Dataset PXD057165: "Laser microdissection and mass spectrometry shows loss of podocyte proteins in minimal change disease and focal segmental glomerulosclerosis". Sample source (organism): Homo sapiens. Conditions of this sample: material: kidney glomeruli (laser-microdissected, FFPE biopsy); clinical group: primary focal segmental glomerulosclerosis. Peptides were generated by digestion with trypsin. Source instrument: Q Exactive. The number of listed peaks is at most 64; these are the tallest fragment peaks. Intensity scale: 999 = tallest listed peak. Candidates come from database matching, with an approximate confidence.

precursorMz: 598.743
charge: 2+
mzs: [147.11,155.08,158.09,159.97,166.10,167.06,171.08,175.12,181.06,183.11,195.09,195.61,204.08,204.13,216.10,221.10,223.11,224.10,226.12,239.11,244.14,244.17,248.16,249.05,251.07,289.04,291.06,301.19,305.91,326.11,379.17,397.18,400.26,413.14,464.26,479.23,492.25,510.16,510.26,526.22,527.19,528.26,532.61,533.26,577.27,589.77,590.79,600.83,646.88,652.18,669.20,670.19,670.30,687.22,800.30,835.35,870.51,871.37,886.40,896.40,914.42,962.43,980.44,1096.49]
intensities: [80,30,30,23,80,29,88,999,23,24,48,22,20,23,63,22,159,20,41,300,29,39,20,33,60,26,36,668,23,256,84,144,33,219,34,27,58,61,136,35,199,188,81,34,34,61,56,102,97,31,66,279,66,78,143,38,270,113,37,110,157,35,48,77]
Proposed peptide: HTSALC(cam)NSC(triox)R
Conf.: strong, 90%
Also possible: none in contention
Modified residues: carbamidomethylation on C6 and trioxidation on C9
Formula: C43H73N17O19S2
Intensity explained: 50%
Bonds covered: 7 of 9
Protein match: Talin-1 (TLN1, Q9Y490)
Position in protein: 1501-1510
Protein's organism: Homo sapiens
Explained peaks:
y1-NH3 158.09
y1 175.12
b2-H2O 221.10
b2 239.11
y2 326.11
b4-H2O 379.17
b4 397.18
y3 413.14
b5-H2O 492.25
y4-NH3 510.16
b5 510.26
y4 527.19
y5-H2O 669.20
y5-NH3 670.19
b6 670.30
y5 687.22
y6 800.30
b8 871.37